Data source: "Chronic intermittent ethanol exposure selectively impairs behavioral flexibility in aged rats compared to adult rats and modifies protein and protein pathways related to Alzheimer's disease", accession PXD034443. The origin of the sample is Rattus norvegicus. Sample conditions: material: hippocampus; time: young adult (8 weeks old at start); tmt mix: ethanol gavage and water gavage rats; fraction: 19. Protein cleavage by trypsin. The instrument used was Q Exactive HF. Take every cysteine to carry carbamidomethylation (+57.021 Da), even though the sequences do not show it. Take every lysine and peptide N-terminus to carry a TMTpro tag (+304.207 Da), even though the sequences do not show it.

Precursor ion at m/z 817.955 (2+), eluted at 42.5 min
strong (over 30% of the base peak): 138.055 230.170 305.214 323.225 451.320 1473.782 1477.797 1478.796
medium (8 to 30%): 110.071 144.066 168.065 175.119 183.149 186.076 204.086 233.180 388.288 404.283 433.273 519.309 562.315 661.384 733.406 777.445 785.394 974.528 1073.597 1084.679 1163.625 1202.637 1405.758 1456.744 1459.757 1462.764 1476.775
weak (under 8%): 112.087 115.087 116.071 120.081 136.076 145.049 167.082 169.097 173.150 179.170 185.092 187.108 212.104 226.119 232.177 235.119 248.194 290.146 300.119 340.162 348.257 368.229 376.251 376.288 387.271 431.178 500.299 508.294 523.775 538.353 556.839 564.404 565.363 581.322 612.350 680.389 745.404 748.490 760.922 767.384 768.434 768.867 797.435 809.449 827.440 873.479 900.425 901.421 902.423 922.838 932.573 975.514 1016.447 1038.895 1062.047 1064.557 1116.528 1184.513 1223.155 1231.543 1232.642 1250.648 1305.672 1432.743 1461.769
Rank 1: QEVTGSSAVSPIR [strong]
Chemical formula: C63[13C]7H120N18[15N]2O24
Protein: Connector enhancer of kinase suppressor of ras 2 (Cnksr2, Q9Z1T4)
Neutral mass: 1633.895 Da
Annotation:
mz,ion
112.087,imm(R-NH3)
175.119,y1+
305.214,cleaved tag
368.229,y3-NH3+
433.273,b1+
562.315,b2+
661.384,b3+
745.404,b4-NH3+
809.449,parent-NH3++
873.479,y9+
974.528,y10+
975.514,b7-H2O+
1064.557,b8+
1073.597,y11+
1163.625,b9+
1202.637,y12+
1232.642,b10-H2O+
1250.648,b10+